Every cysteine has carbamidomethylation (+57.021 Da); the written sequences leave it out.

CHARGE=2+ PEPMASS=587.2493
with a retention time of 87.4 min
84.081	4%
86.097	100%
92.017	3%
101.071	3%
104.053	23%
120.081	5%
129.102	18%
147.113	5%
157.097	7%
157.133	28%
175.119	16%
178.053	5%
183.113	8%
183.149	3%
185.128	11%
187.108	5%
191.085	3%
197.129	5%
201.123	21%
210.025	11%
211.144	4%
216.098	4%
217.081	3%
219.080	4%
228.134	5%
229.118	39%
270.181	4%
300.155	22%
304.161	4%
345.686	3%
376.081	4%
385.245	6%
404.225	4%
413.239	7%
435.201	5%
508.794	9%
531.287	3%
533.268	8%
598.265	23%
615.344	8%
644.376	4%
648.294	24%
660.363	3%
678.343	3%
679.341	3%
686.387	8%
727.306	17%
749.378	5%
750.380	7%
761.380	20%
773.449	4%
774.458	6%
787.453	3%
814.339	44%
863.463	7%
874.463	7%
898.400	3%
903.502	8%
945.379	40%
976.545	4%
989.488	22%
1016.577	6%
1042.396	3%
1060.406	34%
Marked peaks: 175.119 = y1 +R, 304.161 = y2 +E, 435.201 = y3 +M, 598.265 = y4 +Y, 727.306 = y5 +E, 814.339 = y6 +S, 945.379 = y7 +M, 1060.406 = y8 +D, 229.118 = b2 +ID, 1042.396 = y8-H2O, 201.123 = a2, 191.085 = internal MS-CO, 217.081 = internal SE, 219.080 = internal MS, 86.097 = Imm-L/I, 104.053 = Imm-M
Peptide call: IDMSEYMER
Estimated probability: 99%
PTMs: none; Precursor mass error: -0.1 ppm; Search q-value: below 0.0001; From protein: Probable ClpA/B protease ATP binding subunit (PA0459, Q9I659); Location: 574-582; Measured neutral mass: 1172.484 Da; Order not fixed by the main ion series: none

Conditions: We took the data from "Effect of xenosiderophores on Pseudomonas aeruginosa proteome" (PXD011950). The sample comes from Pseudomonas aeruginosa PAO1. The sample: strain: PAO1; material: cell lysate; medium: iron-starvation medium. Digested with trypsin. Tandem mass spectra were obtained on Q Exactive.